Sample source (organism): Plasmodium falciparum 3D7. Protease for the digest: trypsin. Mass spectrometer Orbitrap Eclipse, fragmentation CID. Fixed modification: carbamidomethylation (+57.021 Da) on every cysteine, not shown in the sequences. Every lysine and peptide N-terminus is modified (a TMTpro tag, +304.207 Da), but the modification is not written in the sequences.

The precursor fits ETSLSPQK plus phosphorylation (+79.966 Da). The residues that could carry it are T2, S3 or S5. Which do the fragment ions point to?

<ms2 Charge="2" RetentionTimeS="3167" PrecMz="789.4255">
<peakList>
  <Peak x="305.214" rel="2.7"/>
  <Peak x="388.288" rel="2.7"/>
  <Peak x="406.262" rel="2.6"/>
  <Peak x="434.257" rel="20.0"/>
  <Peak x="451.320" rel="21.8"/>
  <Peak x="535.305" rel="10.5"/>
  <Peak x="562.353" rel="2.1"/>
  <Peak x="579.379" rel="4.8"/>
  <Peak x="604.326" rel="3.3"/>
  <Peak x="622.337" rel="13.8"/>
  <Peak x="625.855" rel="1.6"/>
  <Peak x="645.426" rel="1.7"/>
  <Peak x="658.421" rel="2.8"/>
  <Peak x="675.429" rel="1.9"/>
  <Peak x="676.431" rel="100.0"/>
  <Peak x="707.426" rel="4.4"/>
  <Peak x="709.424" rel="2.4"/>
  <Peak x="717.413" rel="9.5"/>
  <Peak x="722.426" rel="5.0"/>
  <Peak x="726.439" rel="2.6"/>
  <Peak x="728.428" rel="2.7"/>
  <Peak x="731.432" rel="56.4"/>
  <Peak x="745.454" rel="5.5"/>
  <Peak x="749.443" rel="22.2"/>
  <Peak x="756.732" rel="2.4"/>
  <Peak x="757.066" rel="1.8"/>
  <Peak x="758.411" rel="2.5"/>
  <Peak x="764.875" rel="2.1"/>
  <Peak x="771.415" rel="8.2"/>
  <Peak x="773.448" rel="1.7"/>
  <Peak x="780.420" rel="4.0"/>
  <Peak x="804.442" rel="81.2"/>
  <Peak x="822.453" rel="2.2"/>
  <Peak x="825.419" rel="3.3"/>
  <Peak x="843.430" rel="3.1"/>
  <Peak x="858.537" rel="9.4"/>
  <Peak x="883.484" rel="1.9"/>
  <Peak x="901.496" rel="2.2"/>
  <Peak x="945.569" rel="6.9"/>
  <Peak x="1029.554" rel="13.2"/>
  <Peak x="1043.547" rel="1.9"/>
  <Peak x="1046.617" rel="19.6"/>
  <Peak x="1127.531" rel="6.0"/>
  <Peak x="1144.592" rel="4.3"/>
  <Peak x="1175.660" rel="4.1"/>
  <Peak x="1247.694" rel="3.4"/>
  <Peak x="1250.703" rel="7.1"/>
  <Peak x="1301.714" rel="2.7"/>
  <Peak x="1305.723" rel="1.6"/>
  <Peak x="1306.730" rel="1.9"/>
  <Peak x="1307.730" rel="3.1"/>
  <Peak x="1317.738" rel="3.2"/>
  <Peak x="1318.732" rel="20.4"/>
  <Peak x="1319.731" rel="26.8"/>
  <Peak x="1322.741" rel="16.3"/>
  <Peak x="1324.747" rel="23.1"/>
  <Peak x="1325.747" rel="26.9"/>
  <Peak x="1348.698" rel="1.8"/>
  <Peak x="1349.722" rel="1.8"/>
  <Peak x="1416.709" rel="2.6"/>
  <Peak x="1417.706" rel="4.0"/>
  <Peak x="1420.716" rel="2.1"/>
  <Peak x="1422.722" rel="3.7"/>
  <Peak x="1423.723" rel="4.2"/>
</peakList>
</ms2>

With the modification on S5 there is a fit to b3 at 622.337 and y4 at 843.430; with it on S3 there is not. The observation of b2 at 535.305, b3 at 622.337 and y4 at 843.430 is consistent with S5 and inconsistent with T2. Modified at S5: ETSLS[+79.9663]PQK.

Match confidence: firm
Identified fragments:
| m/z | ion |
|---|---|
| 451.32 | y1 |
| 579.38 | y2 |
| 676.43 | y3 |
| 843.43 | y4 |
| 1043.55 | y6 |
| 1144.59 | y7 |
| 434.26 | b1 |
| 535.31 | b2 |
| 622.34 | b3 |
| 1127.53 | b7 |
| 562.35 | y2-NH3 |
| 658.42 | y3-H2O |
| 745.45 | y4-H3PO4 |
| 825.42 | y4-H2O |
| 858.54 | y5-H3PO4 |
| 945.57 | y6-H3PO4 |
| 1046.62 | y7-H3PO4 |
| 604.33 | b3-H2O |
| 717.41 | b4-H2O |
| 804.44 | b5-H3PO4 |
| 901.50 | b6-H3PO4 |
| 1029.55 | b7-H3PO4 |
| 406.26 | a1 |
| 780.42 | precursor-H2O++ |
| 305.21 | whole tag |